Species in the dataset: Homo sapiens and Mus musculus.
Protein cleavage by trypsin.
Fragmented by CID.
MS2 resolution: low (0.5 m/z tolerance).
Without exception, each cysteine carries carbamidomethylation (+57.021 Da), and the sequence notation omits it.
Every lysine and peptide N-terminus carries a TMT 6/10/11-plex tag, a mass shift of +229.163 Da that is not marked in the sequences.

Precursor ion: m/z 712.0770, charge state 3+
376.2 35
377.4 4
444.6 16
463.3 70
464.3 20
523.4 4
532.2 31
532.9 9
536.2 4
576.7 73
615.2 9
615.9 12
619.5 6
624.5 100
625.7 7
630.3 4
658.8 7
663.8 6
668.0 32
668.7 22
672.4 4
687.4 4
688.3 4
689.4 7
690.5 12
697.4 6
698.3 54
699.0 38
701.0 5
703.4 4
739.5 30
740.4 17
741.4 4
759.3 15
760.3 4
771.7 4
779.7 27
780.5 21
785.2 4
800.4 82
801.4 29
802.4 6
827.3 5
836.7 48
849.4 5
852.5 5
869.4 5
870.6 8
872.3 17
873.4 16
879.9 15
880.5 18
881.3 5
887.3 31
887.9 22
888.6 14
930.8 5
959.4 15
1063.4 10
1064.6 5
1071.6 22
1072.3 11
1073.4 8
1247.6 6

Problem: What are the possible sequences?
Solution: ADLTGISPSPNLYLSK (almost certain)

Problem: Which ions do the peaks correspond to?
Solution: y1 376.2, y2 463.3, y4 739.5, y5 852.5, y7 1063.4, y7 2+ 532.2, y9 1247.6, y9 2+ 624.5, y10 2+ 668.0, b4 630.3, b5 687.4, b6 800.4, b7 887.3, b9 1071.6, b9 2+ 536.2, b12 2+ 698.3, b13 2+ 779.7, b14 2+ 836.7, b15 2+ 879.9, b7-H2O 869.4, b12-H2O 2+ 689.4, y1 iso1 377.4, y2 iso1 464.3, y4 iso1 740.4, b6 iso1 801.4, y7 iso1 1064.6

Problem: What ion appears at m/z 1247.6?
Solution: m/z 1247.6 is labelled y9, which refers to the last 9 residues (PSPNLYLSK), charge 1+.